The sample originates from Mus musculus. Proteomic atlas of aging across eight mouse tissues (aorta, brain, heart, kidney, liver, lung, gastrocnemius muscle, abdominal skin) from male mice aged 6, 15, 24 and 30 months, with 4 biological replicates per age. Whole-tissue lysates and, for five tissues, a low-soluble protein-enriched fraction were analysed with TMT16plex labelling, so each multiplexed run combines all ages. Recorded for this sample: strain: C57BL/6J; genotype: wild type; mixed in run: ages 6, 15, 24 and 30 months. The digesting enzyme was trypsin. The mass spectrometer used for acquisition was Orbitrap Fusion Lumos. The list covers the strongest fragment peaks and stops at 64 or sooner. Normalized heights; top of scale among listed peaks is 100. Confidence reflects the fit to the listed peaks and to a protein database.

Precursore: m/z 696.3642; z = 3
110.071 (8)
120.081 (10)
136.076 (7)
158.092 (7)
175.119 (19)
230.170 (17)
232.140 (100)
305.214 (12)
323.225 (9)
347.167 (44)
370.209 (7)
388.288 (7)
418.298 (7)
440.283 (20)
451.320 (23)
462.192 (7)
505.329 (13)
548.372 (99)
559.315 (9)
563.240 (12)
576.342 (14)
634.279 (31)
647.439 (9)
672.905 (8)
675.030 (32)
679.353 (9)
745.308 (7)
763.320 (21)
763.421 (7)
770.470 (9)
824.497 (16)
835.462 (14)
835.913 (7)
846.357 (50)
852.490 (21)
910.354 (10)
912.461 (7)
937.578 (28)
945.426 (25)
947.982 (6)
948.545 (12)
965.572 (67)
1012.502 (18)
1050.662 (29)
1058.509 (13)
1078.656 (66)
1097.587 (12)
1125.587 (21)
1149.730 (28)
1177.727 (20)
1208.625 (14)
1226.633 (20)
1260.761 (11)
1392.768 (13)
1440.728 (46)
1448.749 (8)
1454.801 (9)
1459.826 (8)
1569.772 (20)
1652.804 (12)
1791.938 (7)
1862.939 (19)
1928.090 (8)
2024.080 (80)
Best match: [TMTpro]-RDYLLLVM[Oxidation]EATDDGR - 0.99
Modified residues: a TMTpro tag on the N-terminus and oxidation on M8; Backbone bonds with an ion: 13 of 14; Protein match: Adipocyte plasma membrane-associated protein (Apmap, Q9D7N9); Location: 223-237; Observed mass: 2086.071 Da; Order not shown by the fragments: R1-D2
Fragment annotation:
mz,ion
136.076,immonium Y
158.092,y1-17
175.119,y1
232.140,y2
305.214,whole tag
347.167,y3
370.209,b3^2+
462.192,y4
559.315,b2-17
563.240,y5
576.342,b2
634.279,y6
675.030,p-64^3+
745.308,y7-18
763.320,y7
824.497,a4
835.462,b4-17
846.357,y8-64
852.490,b4
910.354,y8
937.578,a5
945.426,y9-64
947.982,b14-18^2+
948.545,b5-17
965.572,b5
1050.662,a6
1058.509,y10-64
1078.656,b6
1149.730,a7
1177.727,b7
1260.761,b8-64
1791.938,b13-64